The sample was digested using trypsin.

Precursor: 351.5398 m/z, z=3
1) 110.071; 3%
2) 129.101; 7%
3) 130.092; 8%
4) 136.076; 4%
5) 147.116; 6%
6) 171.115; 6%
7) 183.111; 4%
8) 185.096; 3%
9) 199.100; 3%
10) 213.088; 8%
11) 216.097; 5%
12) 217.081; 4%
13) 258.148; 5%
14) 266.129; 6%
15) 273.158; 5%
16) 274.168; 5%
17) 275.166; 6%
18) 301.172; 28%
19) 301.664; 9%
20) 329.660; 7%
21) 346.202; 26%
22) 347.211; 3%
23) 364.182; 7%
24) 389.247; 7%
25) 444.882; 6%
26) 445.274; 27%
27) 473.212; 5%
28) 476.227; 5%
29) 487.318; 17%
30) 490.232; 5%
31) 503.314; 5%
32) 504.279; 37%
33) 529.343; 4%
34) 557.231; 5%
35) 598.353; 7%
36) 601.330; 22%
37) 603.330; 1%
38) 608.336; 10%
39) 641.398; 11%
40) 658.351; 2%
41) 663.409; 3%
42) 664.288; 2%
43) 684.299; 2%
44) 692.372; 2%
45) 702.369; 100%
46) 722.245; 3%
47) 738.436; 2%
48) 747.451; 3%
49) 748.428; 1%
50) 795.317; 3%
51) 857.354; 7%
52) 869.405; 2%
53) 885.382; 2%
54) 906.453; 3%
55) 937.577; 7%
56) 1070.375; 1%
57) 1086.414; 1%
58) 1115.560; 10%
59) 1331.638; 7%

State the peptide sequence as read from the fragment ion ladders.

Precursor at m/z 351.5398 and 3+, hence neutral mass 1051.598 Da.

The y series is read from the C-terminus and starts from water plus a proton (19.018):
y1 147.116: +128.098 = K
y2 275.166: +128.050 = Q
y3 346.202: +71.036 = A
y4 445.274: +99.072 = V
y6 641.398: +196.124 = perhaps P + V (order unknown)
y ion 937.577: +296.179 = an open gap
From the last y ion to the whole peptide (MH+): 115.03 = D

Series: b; read from: N-terminus; start: a proton (1.007):
b2 213.088: +212.081 = perhaps D + P (order unknown)
b ion 608.336: +395.248 = an open gap

Joining the ladders at b 213.088 and y 937.577: 97.05 = P
Joining the ladders at b 213.088 and y 641.398: 199.13 = perhaps A + K (order unknown)

Reading, N- to C-terminus: DP<199.13><196.124>VAQK (unresolved stretches are given as masses).

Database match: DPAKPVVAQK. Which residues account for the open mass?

199.13 = AK (calculated 199.132)
196.124 = PV (calculated 196.121)
Peptide mass: 1051.603 Da (calculated).

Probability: 99%
Assignments:
129.101: y1-H2O
147.116: y1
185.096: a2
213.088: b2
258.148: y2-NH3
275.166: y2
346.202: y3
347.211: y3 iso1
445.274: y4
608.336: b6
641.398: y6
937.577: y9